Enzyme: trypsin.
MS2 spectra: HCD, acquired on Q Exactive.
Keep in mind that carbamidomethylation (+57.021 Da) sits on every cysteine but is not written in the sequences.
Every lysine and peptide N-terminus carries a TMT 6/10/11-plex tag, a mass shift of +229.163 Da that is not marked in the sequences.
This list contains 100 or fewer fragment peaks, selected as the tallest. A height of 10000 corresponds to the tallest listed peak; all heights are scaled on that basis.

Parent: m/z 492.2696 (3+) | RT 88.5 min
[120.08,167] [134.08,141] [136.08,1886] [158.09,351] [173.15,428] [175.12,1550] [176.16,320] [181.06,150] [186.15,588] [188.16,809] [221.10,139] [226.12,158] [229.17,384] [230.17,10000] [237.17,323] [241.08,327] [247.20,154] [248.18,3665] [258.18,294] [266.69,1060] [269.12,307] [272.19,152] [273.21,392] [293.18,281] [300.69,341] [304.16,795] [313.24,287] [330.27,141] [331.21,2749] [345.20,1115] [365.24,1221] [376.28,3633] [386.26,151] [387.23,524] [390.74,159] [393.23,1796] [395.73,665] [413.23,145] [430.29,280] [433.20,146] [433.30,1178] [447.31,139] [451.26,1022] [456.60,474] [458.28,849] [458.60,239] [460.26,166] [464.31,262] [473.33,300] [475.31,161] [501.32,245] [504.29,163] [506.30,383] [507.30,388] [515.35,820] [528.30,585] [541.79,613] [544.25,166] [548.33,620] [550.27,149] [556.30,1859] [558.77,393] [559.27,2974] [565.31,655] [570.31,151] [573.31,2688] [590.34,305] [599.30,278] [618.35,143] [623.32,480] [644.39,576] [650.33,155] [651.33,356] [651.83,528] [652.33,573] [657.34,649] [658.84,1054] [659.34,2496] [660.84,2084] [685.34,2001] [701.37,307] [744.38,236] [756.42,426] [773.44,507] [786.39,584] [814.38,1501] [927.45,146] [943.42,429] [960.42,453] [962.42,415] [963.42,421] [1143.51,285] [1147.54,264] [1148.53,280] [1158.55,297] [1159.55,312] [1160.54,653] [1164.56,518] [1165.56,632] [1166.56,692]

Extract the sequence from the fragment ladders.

The precursor, m/z 492.2696 with charge state 3+, has neutral mass 1473.787 Da.

From a start of one proton (1.007), the b ions read from the N-terminal end:
b1 393.23: +392.22 = Y with the terminal +229.16
b2 556.30: +163.07 = Y
b3 685.34: +129.04 = E
b4 814.38: +129.04 = E
b5 943.42: +129.04 = E
What is left from the last b ion to MH+ less water: 513.36 = tentatively K(+229.16) + R, order unknown

What the steps support is YYEEE{513.36}; they leave the rest open.

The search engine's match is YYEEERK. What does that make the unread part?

513.36 = RK[+229.1629] (calculated 513.359)
The peptide's calculated mass is 1473.787 Da.

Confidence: 0.99
Labelled peaks: 376.28 is y1 | 266.69 is y2^2 | 331.21 is y3^2 | 395.73 is y4^2 | 460.26 is y5^2 | 541.79 is y6^2 | 393.23 is b1 | 556.30 is b2 | 685.34 is b3 | 814.38 is b4 | 943.42 is b5 | 550.27 is b6^2 | 515.35 is y2-NH3 | 258.18 is y2-NH3^2 | 644.39 is y3-NH3 | 773.44 is y4-NH3 | 365.24 is a1 | 528.30 is a2 | 657.34 is a3 | 786.39 is a4 | 136.08 is Y immonium | 230.17 is cleaved tag